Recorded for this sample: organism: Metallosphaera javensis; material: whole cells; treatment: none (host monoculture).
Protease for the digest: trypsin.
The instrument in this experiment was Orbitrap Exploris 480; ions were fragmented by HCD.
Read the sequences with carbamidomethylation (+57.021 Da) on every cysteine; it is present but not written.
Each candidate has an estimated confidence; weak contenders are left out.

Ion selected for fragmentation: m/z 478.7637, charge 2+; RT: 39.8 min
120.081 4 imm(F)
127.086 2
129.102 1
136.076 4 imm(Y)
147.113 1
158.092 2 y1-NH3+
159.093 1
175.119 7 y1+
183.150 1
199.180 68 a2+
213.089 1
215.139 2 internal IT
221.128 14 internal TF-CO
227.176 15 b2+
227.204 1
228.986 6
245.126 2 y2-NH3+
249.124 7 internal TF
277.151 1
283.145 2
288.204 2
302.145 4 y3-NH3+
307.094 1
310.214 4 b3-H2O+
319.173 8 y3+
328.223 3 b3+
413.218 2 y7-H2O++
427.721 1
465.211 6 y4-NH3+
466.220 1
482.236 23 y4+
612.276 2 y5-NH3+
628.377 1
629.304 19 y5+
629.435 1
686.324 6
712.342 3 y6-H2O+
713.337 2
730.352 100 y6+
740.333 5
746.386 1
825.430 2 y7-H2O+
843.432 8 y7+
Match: LITFYGSR
Match probability: 99%
Modified residues: none
Precursor mass error: +0.1 ppm